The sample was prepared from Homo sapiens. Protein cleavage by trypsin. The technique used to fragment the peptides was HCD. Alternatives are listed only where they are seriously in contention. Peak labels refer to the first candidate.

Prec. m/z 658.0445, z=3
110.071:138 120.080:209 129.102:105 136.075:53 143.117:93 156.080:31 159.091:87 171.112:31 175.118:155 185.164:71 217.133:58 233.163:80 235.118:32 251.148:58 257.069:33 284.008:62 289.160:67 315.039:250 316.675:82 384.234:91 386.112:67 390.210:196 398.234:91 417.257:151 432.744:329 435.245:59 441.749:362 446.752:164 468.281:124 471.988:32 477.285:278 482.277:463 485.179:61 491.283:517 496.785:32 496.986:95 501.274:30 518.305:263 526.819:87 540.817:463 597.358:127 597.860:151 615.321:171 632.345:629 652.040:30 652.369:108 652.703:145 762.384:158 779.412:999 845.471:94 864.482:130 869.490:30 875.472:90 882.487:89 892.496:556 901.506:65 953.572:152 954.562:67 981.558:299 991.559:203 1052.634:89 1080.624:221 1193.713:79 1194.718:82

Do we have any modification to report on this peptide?
Nope.

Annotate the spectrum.
175.118 y1 +R, 289.160 y2 +N, 417.257 y3 +K, 518.305 y4 +T, 632.345 y5 +N, 316.675 y5^2+, 779.412 y6 +F, 390.210 y6^2+, 892.496 y7 +L, 446.752 y7^2+, 991.559 y8 +V, 901.506 y15^2+, 171.112 b2 +GL, 398.234 b7^2+, 882.487 b8 +S, 441.749 b8^2+, 981.558 b9 +V, 491.283 b9^2+, 1080.624 b10 +V, 540.817 b10^2+, 1193.713 b11 +L, 597.358 b11^2+, 501.274 y4-NH3, 615.321 y5-NH3, 762.384 y6-NH3, 875.472 y7-NH3, 864.482 b8-H2O, 432.744 b8-H2O^2+, 482.277 b9-H2O^2+, 143.117 a2, 1052.634 a10, 652.040 prec-H2O^3+, 652.369 prec-NH3^3+, 251.148 LH internal, 110.071 H immonium, 120.080 F immonium, 597.860 b11^2+ iso1, 652.703 prec-NH3^3+ iso1, 1194.718 b11 iso1

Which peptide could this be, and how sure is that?
#1 GLLHRAFSVVLFNTKNR | 99%

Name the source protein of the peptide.
Isopentenyl-diphosphate delta-isomerase 2 (IDI2, Q9BXS1), residues 48 to 64.

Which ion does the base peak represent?
m/z 779.412 is y6: the last 6 residues (FNTKNR), charge 1+.

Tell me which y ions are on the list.
y1, y2, y3, y4, y5, y6, y7, y8 and y15.

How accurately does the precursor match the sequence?
Against the calculated m/z of 658.0462, the error is -2.5 ppm.